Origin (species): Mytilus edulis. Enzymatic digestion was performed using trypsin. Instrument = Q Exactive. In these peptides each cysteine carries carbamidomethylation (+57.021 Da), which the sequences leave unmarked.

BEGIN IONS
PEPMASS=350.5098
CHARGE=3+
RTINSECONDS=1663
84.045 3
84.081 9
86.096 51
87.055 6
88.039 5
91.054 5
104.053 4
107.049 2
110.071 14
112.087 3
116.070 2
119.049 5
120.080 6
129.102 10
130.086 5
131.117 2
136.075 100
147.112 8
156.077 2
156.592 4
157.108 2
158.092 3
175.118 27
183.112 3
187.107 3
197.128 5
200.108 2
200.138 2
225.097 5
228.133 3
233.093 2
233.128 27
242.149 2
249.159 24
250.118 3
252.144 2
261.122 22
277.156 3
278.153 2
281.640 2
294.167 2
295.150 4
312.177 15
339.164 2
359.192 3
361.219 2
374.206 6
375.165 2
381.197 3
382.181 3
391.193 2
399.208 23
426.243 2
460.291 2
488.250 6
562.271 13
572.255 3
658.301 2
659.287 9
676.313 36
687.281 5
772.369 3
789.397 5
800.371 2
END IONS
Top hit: PYINYSHR 99%
PTMs: none; Theoretical neutral mass: 1048.5090 Da; Error: -1.4 ppm; Bonds covered: 6 of 7; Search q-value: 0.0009; From protein: Galectin domain-containing protein (MEDL_66897, A0A8S3VNS3); Position in protein: 146-153; Organism: Mytilus edulis; Observed mass: 1048.508 Da; Order not fixed by the main ion series: P1-Y2
Assigned peaks:
175.118  y1 +R
312.177  y2 +H
156.592  y2++
399.208  y3 +S
200.108  y3++
562.271  y4 +Y
281.640  y4++
676.313  y5 +N
789.397  y6 +I
261.122  b2 +PY
374.206  b3 +I
488.250  b4 +N
157.108  y1-H2O
158.092  y1-NH3
294.167  y2-H2O
295.150  y2-NH3
381.197  y3-H2O
382.181  y3-NH3
658.301  y5-H2O
659.287  y5-NH3
772.369  y6-NH3
233.128  a2
200.138  internal IN-CO
225.097  internal SH
228.133  internal IN
249.159  internal YI-CO
277.156  internal YI
391.193  internal YIN
86.096  immonium L/I
87.055  immonium N
110.071  immonium H
112.087  immonium R-NH3
136.075  immonium Y